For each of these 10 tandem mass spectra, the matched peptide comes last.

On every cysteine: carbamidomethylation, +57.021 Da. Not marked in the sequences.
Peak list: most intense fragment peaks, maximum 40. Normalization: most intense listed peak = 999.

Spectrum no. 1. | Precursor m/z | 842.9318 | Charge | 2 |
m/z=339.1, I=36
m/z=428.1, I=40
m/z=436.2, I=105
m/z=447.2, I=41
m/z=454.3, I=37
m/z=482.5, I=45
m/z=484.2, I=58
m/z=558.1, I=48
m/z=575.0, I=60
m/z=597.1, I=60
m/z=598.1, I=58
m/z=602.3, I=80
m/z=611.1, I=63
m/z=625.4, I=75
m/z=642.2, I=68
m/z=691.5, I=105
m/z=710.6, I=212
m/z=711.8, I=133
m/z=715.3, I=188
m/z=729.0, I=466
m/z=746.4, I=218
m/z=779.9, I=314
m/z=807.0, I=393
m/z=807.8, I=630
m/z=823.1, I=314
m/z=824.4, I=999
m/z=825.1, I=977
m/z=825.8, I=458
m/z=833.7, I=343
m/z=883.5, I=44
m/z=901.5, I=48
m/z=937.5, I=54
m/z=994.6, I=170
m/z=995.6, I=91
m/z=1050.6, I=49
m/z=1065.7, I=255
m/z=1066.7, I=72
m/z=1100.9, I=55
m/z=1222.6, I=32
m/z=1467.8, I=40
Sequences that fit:
  VQQTYAGVETYQVAK (0.90)
Molecular formula: C75H117N19O25
Error: +1.3 ppm
Annotated peaks: 339.1 = b3-NH3; 602.3 = b5-H2O; 691.5 = b6; 833.7 = precursor-H2O++; 937.5 = y8; 994.6 = y9; 995.6 = y9 iso1; 1065.7 = y10; 1066.7 = y10 iso1; 1222.6 = b11-H2O; 1467.8 = b13

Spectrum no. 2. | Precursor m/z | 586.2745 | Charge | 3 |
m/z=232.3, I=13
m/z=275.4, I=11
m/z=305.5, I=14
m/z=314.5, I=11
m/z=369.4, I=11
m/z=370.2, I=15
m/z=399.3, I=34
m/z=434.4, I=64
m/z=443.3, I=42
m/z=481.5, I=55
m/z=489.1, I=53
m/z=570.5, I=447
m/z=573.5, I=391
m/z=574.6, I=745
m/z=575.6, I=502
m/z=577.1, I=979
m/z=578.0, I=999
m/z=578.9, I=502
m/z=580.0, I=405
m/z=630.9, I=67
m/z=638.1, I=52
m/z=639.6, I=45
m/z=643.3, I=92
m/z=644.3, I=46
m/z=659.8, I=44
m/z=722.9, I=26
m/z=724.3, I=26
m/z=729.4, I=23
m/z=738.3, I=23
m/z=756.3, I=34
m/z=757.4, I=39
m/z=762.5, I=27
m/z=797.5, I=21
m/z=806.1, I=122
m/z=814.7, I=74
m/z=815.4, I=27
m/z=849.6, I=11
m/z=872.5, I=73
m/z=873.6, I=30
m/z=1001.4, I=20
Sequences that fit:
  RLEEDNDEEQSHKK (0.90)
Molecular formula: C70H113N23O30
Error: -0.4 ppm
Annotated peaks: 399.3 = b3; 434.4 = y7-H2O++; 443.3 = y7++; 481.5 = y4-H2O; 643.3 = b5; 644.3 = b5 iso1; 729.4 = a6; 756.3 = y6; 757.4 = b6; 806.1 = b13++; 872.5 = b7; 873.6 = b7 iso1; 1001.4 = b8

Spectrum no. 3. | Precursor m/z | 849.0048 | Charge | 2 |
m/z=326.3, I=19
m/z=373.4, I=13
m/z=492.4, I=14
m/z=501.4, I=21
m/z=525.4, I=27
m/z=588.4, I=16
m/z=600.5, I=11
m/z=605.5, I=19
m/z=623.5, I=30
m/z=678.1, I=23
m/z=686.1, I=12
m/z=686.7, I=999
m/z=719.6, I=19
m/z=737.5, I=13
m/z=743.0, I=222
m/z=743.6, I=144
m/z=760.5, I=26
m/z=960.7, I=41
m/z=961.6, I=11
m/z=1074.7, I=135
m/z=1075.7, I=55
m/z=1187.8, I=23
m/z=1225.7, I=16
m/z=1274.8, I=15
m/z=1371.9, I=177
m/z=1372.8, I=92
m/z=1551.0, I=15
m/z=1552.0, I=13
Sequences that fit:
  VLLPSINISCVQLIK (0.99)
Molecular formula: C77H137N19O21S
Error: -0.4 ppm
Annotated peaks: 326.3 = b3; 373.4 = y3; 492.4 = b5-H2O; 501.4 = y4; 600.5 = y5; 605.5 = b6-H2O; 623.5 = b6; 686.7 = y12++; 737.5 = b7; 743.0 = y13++; 760.5 = y6; 960.7 = y8; 961.6 = y8 iso1; 1074.7 = y9; 1075.7 = y9 iso1; 1187.8 = y10; 1371.9 = y12; 1372.8 = y12 iso1; 1551.0 = b14; 1552.0 = b14 iso1

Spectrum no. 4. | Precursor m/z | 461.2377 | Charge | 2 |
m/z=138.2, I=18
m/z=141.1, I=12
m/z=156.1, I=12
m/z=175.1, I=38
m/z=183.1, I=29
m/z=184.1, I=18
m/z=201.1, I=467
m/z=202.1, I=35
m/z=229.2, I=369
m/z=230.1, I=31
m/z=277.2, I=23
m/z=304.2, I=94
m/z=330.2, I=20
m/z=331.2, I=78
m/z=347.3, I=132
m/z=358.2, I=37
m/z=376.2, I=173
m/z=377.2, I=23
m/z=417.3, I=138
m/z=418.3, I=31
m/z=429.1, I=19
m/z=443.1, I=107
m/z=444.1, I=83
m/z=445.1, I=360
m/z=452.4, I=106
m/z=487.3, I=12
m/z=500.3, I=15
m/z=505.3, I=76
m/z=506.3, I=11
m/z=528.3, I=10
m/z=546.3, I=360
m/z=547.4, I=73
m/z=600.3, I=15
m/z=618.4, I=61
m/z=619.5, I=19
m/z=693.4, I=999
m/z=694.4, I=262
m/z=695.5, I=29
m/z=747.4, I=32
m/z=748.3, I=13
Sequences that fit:
  DLFELER (0.99)
Molecular formula: C41H64N10O14
Error: +0.5 ppm
Annotated peaks: 175.1 = y1; 201.1 = a2; 229.2 = b2; 304.2 = y2; 347.3 = y5++; 358.2 = b3-H2O; 376.2 = b3; 377.2 = b3 iso1; 417.3 = y3; 418.3 = y3 iso1; 452.4 = precursor-H2O++; 487.3 = b4-H2O; 505.3 = b4; 506.3 = b4 iso1; 528.3 = y4-H2O; 546.3 = y4; 547.4 = y4 iso1; 600.3 = b5-H2O; 618.4 = b5; 619.5 = b5 iso1; 693.4 = y5; 694.4 = y5 iso1; 747.4 = b6; 748.3 = b6 iso1

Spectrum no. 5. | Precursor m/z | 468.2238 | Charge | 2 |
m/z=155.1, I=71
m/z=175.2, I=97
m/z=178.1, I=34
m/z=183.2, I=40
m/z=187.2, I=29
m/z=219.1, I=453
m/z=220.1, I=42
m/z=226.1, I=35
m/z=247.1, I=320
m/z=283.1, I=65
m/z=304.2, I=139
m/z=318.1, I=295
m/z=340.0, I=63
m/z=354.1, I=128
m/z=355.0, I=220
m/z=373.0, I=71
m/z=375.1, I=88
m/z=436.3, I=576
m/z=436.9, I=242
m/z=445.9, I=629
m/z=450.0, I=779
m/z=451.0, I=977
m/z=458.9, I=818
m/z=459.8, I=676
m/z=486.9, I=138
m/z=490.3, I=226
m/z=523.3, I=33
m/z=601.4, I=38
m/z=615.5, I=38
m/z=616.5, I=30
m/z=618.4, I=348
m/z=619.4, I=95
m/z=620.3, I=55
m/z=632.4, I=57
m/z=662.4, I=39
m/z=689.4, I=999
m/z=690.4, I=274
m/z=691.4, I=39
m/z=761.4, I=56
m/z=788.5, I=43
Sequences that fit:
  M[+15.9949]VAQWER (0.99)
Molecular formula: C40H62N12O12S
Error: -0.0 ppm
Annotated peaks: 175.2 = y1; 219.1 = a2; 247.1 = b2; 304.2 = y2; 318.1 = b3; 458.9 = precursor-H2O++; 490.3 = y3; 601.4 = y4-NH3; 618.4 = y4; 619.4 = y4 iso1; 632.4 = b5; 689.4 = y5; 690.4 = y5 iso1; 761.4 = b6; 788.5 = y6

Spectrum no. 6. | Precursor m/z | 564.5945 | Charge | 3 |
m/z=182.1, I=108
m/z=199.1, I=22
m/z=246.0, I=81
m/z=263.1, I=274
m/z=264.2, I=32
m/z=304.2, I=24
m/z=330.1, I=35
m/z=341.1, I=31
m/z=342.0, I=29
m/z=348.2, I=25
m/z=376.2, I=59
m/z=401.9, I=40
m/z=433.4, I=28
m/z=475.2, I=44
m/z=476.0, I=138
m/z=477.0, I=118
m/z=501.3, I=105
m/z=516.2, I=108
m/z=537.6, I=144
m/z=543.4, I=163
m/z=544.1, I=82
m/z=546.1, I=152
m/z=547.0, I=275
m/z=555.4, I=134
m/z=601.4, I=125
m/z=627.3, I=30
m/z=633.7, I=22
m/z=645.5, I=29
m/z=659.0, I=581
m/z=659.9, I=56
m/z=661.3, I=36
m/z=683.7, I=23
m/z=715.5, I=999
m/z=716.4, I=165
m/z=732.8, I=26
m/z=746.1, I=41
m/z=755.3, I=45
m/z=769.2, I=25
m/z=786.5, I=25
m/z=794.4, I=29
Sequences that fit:
  DM[+15.9949]IDAVFEQDSHLR (0.90)
Molecular formula: C71H110N20O26S
Error: -0.2 ppm
Annotated peaks: 246.0 = b4++ or b2-NH3; 263.1 = b2; 348.2 = a3; 376.2 = b3; 516.2 = y8++; 544.1 = b5-H2O; 601.4 = y10++; 627.3 = y5; 659.0 = y11++; 661.3 = b6; 715.5 = y12++; 755.3 = y6

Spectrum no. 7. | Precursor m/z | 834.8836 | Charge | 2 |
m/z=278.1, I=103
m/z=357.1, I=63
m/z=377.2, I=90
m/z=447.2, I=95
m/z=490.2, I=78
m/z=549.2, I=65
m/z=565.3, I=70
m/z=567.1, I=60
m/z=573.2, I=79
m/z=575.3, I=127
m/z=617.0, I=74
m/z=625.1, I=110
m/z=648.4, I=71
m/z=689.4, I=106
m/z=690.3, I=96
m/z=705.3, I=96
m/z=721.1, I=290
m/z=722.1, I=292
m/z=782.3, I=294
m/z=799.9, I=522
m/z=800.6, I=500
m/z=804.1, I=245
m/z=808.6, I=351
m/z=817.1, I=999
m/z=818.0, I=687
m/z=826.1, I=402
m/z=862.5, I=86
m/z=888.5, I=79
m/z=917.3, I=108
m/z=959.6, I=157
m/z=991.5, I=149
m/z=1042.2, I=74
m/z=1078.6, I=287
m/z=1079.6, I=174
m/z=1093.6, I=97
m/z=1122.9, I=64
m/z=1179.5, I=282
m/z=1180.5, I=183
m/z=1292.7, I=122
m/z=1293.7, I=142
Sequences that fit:
  YNVLTSEEDDNEIK (0.90)
Molecular formula: C70H109N17O30
Error: +0.0 ppm
Annotated peaks: 278.1 = b2; 377.2 = b3; 490.2 = b4; 573.2 = b5-H2O; 826.1 = precursor-H2O++; 862.5 = y7; 991.5 = y8; 1078.6 = y9; 1079.6 = y9 iso1; 1179.5 = y10; 1180.5 = y10 iso1; 1292.7 = y11

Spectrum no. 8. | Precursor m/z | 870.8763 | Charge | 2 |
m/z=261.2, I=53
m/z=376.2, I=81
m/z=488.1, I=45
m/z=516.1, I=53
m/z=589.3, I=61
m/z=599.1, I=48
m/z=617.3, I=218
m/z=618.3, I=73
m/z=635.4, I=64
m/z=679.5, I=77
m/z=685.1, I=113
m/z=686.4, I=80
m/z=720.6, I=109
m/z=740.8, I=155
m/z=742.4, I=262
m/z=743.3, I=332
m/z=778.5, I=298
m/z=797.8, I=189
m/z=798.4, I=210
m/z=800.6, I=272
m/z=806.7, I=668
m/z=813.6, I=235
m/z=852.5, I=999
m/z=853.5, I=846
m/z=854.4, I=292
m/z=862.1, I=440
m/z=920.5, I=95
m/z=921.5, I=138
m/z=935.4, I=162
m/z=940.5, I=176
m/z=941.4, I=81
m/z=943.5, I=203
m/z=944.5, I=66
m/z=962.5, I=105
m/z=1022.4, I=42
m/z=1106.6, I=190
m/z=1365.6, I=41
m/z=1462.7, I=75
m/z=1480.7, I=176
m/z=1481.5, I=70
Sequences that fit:
  [-17.0265]-QDGSYTYHSTNKDNK (0.99)
Molecular formula: C73H105N21O29
Error: -0.4 ppm
Annotated peaks: 261.2 = y2; 376.2 = y3; 617.3 = b6-H2O; 635.4 = b6; 720.6 = y12-H2O++; 740.8 = b13++; 798.4 = b7; 806.7 = y7; 862.1 = precursor-H2O++; 935.4 = b8; 943.5 = y8; 944.5 = y8 iso1; 1022.4 = b9; 1106.6 = y9; 1365.6 = b12; 1462.7 = b13-H2O; 1480.7 = b13; 1481.5 = b13 iso1

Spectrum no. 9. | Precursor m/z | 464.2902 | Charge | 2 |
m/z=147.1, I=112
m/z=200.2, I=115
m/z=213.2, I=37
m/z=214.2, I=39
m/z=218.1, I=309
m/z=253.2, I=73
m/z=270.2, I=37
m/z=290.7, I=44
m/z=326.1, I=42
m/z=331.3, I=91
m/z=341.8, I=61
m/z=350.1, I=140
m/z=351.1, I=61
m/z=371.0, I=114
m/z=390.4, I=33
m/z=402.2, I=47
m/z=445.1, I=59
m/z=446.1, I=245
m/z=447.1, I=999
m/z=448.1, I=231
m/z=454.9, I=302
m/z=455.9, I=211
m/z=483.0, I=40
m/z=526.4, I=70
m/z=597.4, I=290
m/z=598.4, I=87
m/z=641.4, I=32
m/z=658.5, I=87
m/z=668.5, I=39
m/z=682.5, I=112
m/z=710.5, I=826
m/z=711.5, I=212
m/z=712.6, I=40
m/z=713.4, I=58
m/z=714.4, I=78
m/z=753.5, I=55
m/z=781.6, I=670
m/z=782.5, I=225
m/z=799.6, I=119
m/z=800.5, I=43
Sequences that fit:
  LRQQAIAK (0.99)
Molecular formula: C40H74N14O11
Error: -0.3 ppm
Annotated peaks: 147.1 = y1; 200.2 = y2-H2O; 218.1 = y2; 253.2 = b2-NH3; 270.2 = b2; 331.3 = y3; 402.2 = y4; 454.9 = precursor-H2O++; 526.4 = b4; 597.4 = b5; 598.4 = b5 iso1; 641.4 = y6-NH3; 658.5 = y6; 682.5 = a6; 710.5 = b6; 711.5 = b6 iso1; 753.5 = a7; 781.6 = b7; 782.5 = b7 iso1

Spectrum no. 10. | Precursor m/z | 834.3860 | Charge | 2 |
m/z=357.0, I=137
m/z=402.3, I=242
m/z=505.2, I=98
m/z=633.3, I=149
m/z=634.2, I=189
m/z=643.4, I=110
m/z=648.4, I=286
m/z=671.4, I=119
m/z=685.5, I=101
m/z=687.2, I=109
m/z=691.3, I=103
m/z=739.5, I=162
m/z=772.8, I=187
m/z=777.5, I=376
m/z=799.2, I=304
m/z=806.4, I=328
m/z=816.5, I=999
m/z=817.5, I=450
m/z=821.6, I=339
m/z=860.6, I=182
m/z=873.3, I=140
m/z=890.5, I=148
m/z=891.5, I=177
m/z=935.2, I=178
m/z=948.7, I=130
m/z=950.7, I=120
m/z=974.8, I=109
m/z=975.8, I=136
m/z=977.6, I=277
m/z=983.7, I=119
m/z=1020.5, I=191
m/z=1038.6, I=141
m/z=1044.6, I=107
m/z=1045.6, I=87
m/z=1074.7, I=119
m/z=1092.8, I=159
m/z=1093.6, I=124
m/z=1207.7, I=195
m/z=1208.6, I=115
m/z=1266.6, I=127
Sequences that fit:
  TDDEDDSLEFVAAIK (0.99)
Molecular formula: C71H110N16O30
Error: +0.0 ppm
Annotated peaks: 402.3 = y4; 648.4 = y6; 691.3 = b6; 777.5 = y7; 873.3 = b8-H2O; 890.5 = y8; 891.5 = b8; 977.6 = y9; 1020.5 = b9; 1092.8 = y10; 1207.7 = y11; 1208.6 = y11 iso1; 1266.6 = b11

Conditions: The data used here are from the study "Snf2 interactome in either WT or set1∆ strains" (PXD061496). Sampled organism(s): Saccharomyces cerevisiae. The protease used was trypsin. Instrument for these spectra: Orbitrap Fusion. Fragment m/z values are accurate only to about 0.5.